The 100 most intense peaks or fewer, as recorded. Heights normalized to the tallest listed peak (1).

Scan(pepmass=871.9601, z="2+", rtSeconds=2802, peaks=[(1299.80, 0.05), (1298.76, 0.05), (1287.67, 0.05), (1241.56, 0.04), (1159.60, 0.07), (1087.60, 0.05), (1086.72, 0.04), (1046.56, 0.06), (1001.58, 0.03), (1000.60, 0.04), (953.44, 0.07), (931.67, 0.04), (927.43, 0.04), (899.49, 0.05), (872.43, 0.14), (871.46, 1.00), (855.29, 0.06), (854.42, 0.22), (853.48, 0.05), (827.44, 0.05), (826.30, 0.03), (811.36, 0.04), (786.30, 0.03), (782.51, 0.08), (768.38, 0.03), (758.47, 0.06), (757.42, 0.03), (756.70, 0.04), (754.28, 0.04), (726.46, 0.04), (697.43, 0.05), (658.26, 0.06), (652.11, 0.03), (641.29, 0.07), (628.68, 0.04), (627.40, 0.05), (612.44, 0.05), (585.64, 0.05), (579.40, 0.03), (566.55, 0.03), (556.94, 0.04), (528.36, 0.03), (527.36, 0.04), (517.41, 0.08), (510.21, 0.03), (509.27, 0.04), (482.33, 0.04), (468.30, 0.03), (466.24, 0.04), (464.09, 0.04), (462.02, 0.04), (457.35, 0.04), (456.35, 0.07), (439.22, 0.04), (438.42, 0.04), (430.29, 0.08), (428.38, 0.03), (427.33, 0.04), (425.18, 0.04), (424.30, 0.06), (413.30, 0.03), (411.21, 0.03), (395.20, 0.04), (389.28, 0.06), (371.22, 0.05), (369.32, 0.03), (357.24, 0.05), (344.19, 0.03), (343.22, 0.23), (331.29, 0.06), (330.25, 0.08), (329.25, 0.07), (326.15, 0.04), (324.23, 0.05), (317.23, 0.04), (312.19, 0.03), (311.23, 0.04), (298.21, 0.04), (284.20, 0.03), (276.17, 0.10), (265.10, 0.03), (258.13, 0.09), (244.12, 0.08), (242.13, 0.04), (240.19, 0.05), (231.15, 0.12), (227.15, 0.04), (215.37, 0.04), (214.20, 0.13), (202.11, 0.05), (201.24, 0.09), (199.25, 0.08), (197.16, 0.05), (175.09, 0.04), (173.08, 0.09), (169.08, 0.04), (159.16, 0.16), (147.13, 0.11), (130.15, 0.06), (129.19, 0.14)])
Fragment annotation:
147.13 y1 +K
276.17 y2 +E
389.28 y3 +I
466.24 y8++
1046.56 y9 +D
1159.60 y10 +L
1287.67 y11 +K
214.20 b2 +VN
343.22 b3 +E
456.35 b4 +L
697.43 b6 +KL
927.43 b8 +DD
1241.56 b11 +NEA
129.19 y1-H2O
258.13 y2-H2O
371.22 y3-H2O
197.16 b2-NH3
326.15 b3-NH3
439.22 b4-NH3
Match: VNELKLDDNEALIEK (confidence 0.99)
Elemental formula: C75H127N19O28 | Monoisotopic mass: 1741.9098 Da | Cleavages seen: 11 of 14 | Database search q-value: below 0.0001 | Observed mass: 1741.906 Da | Order not shown by the fragments: V1-N2, N9-A11

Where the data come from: Sample from Homo sapiens. Experimental condition: run type: fraction series; strain: HCCLM3; material: cultured cells; health: hepatocellular carcinoma; medium: DMEM with 10% fetal bovine serum; extract: whole-cell lysate tryptic peptides, high-pH reversed-phase fractionated; fraction: 2. Digestion protease: trypsin. Mass spectrometer: Q Exactive HF. Fragmentation method: HCD. The fragment scans are low resolution (about ±0.5 m/z).